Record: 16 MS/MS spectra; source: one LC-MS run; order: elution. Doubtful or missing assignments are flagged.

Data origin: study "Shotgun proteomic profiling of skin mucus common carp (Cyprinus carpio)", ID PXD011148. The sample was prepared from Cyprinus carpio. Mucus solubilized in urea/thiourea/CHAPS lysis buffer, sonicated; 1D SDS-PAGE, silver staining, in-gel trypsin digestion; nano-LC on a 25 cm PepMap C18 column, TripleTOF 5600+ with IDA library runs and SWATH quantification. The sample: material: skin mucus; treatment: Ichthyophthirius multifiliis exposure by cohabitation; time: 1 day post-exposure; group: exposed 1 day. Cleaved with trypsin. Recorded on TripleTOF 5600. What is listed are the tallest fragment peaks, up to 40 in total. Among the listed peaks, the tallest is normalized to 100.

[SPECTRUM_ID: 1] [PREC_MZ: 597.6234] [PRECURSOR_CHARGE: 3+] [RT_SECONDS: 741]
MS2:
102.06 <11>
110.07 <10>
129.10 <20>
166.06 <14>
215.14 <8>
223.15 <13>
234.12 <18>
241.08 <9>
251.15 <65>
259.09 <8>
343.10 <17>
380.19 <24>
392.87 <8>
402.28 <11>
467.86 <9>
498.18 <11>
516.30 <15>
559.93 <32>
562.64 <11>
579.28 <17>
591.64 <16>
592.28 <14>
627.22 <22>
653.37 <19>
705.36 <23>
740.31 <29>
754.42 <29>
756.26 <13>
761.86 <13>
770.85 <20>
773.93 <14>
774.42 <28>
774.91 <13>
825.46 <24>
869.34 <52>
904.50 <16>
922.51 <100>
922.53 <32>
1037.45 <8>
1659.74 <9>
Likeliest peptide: no reliable match
Neutral mass: 1789.848 Da

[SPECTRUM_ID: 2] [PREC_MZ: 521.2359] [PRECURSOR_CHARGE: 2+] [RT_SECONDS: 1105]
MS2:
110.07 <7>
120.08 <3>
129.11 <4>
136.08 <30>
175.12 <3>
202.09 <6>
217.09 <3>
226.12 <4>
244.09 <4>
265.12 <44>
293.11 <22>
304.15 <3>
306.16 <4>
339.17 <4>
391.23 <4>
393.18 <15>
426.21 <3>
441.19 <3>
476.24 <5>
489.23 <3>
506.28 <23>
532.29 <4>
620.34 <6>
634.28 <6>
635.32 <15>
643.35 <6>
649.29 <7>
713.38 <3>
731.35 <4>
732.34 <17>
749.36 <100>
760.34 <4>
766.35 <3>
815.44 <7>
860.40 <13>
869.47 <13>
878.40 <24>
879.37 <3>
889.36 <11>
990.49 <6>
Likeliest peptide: YENELSMR [85%]; or YENELAM(ox)R [10%]
Different peptides fit this precursor.
Bond coverage: 7 of 7; Neutral mass: 1040.457 Da
Fragment matches under the best match: 136.08 is immonium Y, 175.12 is y1, 244.09 is EN internal, 265.12 is a2, 293.11 is b2, 306.16 is y2, 506.28 is y4, 635.32 is y5, 649.29 is b5, 731.35 is y6-H2O, 732.34 is y6-NH3, 749.36 is y6, 860.40 is y7-H2O, 878.40 is y7

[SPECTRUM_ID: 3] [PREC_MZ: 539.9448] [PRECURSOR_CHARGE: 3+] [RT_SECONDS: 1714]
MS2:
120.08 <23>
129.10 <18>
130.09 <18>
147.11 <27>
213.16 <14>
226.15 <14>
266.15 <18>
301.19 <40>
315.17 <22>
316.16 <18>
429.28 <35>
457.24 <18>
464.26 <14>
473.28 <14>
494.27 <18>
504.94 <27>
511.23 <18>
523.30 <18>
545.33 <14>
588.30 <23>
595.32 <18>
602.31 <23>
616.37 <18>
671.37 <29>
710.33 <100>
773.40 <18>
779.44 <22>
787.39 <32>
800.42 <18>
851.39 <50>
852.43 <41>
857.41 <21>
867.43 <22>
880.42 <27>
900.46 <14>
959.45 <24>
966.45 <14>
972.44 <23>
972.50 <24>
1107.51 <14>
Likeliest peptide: NTTSLNSLQSSSPGPK [55%]; or something else [45%]
Neutral mass: 1616.813 Da
Fragment matches: 129.10 is y1-H2O, 130.09 is y1-NH3, 147.11 is y1, 301.19 is y3, 494.27 is y10++, 787.39 is y8, 900.46 is y9

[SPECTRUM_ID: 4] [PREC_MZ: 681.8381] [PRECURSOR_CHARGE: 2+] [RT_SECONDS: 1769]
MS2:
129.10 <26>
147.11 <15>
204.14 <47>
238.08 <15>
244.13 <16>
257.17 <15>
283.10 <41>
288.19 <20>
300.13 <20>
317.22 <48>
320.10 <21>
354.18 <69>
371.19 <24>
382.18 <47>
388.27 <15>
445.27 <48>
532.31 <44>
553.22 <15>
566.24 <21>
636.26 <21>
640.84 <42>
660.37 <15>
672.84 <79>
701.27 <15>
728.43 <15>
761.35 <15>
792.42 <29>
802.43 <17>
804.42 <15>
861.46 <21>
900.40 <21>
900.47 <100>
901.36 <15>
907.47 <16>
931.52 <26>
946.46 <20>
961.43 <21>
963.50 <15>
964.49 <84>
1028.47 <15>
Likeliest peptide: no confident match
Neutral mass: 1361.662 Da

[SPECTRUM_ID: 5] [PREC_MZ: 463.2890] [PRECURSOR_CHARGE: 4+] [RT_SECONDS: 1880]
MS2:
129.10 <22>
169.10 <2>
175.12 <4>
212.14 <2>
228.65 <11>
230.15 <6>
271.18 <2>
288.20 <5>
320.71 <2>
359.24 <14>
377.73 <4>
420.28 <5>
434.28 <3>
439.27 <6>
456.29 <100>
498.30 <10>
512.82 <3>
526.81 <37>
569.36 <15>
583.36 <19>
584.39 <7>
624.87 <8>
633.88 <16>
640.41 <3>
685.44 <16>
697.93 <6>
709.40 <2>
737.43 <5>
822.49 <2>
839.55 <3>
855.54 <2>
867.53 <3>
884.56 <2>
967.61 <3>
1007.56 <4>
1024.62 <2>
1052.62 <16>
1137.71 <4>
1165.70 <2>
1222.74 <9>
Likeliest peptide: unassigned
Neutral mass: 1849.127 Da

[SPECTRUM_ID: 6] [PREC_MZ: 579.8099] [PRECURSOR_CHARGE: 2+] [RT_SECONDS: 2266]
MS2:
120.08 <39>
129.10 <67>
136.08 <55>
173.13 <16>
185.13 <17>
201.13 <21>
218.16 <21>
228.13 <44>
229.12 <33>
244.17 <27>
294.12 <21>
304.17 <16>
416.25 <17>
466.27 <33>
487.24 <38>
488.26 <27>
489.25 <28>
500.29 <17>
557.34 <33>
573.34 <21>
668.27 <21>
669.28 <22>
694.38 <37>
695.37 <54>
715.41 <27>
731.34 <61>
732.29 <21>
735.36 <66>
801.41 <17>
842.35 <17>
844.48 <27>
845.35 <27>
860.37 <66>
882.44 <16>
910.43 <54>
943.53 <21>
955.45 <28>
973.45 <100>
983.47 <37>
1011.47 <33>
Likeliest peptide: NLSELLMNPK [65%]; or something else [35%]
Neutral mass: 1157.605 Da
Fragment matches: 129.10 is y1-H2O, 228.13 is b2, 244.17 is y2, 489.25 is y4, 715.41 is y6, 801.41 is b7

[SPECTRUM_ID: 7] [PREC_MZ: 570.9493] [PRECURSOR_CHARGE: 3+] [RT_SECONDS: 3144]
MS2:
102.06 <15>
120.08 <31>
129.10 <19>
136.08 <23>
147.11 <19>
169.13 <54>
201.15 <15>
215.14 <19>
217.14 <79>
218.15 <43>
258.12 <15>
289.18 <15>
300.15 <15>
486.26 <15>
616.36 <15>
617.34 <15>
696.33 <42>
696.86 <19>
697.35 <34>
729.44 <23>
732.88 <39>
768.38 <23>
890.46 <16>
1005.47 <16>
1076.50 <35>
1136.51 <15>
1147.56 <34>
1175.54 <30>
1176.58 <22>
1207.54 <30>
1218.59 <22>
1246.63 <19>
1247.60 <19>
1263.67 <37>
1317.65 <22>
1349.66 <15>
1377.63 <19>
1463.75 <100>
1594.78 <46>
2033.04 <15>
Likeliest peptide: (ac)-HREVAADMGTPGSGRK [70%]; or something else [30%]
Neutral mass: 1709.826 Da
Fragment matches: 102.06 is immonium E, 129.10 is y1-H2O, 147.11 is y1, 890.46 is y9, 1005.47 is y10, 1076.50 is y11, 1147.56 is y12, 1207.54 is b11, 1246.63 is y13

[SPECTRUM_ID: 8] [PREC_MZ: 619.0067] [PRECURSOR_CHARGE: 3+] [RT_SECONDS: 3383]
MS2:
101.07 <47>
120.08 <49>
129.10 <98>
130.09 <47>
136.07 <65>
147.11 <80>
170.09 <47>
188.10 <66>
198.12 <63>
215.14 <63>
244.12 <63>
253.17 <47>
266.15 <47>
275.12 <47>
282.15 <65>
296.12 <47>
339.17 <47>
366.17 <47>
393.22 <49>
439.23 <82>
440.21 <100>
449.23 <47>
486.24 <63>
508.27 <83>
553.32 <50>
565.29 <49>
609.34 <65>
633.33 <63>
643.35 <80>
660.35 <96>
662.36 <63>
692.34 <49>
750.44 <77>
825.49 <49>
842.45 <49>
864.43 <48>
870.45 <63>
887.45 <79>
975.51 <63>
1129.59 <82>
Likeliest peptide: QSLQIGVIENLHAAAYK [80%]; or something else [20%]
Neutral mass: 1853.998 Da
Fragment matches: 129.10 is y1-H2O, 136.07 is immonium Y, 147.11 is y1, 188.10 is a2, 393.22 is LHAA internal, 439.23 is b4-H2O, 440.21 is b4-NH3, 565.29 is y10++, 609.34 is b6-H2O, 643.35 is y12++, 660.35 is y6, 870.45 is y8-NH3, 1129.59 is y10

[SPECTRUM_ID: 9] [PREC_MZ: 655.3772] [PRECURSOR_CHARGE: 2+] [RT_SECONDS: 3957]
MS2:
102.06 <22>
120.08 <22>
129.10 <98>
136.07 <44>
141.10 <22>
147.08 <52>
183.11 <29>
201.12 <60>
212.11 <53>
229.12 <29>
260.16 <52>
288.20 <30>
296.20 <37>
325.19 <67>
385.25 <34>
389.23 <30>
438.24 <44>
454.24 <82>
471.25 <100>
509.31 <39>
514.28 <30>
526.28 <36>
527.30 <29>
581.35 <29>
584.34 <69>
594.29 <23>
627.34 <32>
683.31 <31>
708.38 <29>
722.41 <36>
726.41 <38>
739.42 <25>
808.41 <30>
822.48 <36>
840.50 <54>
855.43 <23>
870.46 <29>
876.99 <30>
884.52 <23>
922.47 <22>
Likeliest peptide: unassigned
Neutral mass: 1308.740 Da

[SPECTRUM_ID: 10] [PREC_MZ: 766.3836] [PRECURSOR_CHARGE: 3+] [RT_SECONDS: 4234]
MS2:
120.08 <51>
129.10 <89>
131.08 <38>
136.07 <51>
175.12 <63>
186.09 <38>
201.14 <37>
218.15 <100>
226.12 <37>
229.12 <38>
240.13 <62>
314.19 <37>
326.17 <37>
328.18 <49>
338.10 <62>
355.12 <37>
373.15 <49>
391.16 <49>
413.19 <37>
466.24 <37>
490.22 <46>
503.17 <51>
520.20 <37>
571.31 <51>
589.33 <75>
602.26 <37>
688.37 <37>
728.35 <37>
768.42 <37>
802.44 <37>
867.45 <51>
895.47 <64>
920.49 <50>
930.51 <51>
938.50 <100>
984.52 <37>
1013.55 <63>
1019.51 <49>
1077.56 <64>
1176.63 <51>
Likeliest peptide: no peptide assigned
Neutral mass: 2296.129 Da

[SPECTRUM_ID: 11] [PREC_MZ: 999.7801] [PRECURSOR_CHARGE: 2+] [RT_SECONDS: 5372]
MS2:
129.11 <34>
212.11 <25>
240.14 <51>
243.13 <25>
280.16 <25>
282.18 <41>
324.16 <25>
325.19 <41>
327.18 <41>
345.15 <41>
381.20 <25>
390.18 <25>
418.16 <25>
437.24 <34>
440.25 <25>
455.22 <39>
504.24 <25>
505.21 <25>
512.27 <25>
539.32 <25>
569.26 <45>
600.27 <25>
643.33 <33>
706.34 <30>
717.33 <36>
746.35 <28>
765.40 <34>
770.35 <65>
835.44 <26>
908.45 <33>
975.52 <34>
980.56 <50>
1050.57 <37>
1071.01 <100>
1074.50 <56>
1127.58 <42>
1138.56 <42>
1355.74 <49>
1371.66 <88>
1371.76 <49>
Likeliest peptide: no reliable match
Neutral mass: 1997.546 Da

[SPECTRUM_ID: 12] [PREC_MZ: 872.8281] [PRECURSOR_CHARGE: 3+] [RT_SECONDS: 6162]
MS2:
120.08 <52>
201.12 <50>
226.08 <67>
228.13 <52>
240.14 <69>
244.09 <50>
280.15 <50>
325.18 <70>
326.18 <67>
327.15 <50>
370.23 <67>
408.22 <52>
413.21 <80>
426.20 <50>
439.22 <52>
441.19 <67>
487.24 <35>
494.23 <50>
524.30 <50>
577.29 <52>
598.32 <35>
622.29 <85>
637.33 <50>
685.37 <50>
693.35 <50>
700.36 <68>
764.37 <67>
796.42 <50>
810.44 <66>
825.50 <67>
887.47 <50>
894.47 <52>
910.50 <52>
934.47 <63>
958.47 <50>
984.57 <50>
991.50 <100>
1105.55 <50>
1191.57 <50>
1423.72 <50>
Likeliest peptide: none found
Neutral mass: 2615.462 Da

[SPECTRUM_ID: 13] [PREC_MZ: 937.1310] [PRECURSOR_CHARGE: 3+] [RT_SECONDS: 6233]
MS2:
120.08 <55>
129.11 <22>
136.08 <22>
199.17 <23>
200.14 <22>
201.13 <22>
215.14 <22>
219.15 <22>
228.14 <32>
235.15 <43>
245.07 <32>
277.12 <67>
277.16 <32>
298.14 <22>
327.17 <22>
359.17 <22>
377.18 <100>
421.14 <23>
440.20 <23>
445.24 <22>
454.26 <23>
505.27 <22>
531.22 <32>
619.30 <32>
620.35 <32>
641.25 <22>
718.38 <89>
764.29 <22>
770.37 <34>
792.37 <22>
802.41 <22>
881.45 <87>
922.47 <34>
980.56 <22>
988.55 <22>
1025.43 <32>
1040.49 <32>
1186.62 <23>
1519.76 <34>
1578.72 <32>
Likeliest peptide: no reliable match
Neutral mass: 2808.371 Da

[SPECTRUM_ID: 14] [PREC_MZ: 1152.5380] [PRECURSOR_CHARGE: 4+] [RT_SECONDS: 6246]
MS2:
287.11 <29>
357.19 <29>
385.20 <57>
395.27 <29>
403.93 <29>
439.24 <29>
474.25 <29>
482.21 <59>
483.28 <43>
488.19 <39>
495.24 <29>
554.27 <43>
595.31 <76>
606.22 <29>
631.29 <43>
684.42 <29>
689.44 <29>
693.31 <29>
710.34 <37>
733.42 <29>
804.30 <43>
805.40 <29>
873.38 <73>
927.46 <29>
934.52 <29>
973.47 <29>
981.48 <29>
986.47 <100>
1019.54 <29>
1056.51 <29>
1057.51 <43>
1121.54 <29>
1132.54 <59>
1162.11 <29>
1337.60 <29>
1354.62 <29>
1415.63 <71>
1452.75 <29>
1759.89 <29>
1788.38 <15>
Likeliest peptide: no reliable match
Neutral mass: 4606.123 Da

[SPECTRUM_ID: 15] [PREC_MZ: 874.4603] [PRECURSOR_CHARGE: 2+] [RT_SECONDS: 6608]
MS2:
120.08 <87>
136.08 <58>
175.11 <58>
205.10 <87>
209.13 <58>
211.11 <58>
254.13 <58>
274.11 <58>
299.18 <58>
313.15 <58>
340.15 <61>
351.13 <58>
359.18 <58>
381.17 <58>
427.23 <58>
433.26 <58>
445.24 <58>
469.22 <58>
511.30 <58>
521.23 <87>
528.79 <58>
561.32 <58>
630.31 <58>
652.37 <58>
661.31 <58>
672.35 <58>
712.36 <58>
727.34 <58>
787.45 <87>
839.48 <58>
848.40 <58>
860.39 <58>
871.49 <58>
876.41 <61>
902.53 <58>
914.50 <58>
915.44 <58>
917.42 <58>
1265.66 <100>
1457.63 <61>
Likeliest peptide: not identified
Neutral mass: 1746.906 Da

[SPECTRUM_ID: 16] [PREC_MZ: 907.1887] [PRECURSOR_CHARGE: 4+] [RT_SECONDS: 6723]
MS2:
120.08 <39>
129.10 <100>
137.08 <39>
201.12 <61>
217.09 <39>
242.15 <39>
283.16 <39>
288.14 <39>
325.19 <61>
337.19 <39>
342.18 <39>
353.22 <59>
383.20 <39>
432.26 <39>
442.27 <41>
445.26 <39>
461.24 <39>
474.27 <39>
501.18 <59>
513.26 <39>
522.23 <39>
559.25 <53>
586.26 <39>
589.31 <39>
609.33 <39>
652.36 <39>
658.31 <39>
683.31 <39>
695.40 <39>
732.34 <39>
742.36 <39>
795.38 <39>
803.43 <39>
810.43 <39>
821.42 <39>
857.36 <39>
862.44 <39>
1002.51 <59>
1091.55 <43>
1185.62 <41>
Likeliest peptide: unknown
Neutral mass: 3624.726 Da